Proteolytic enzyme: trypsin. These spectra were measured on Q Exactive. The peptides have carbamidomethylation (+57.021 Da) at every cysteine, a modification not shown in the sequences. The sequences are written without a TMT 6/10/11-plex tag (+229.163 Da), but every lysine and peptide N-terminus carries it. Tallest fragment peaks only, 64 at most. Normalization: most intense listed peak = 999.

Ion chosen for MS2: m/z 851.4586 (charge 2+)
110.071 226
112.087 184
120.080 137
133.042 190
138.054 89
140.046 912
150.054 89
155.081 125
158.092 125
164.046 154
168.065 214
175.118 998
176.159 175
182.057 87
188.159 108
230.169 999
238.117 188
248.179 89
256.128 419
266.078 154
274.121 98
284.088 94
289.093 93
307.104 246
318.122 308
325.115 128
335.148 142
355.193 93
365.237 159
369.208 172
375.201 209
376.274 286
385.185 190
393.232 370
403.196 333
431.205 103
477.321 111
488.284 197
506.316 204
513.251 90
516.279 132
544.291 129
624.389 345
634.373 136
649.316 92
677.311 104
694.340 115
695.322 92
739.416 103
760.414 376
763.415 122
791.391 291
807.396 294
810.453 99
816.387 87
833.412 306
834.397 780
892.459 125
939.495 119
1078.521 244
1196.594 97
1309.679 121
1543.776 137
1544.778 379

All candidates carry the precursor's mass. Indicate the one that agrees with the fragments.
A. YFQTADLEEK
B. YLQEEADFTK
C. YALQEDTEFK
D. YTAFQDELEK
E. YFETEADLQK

The answer is B, YLQEEADFTK. Matched fragment ions of the b and y series: 4 for A, 14 for B, 3 for C, 3 for D and 3 for E.

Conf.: 0.99
Annotation: y1 (376.274); y2 (477.321); y3 (624.389); y4 (739.416); y5 (810.453); y6 (939.495); y8 (1196.594); y9 (1309.679); b1 (393.232); b2 (506.316); b3 (634.373); b4 (763.415); b5 (892.459); b7 (1078.521); a1 (365.237); imm. F (120.080); whole tag (230.169)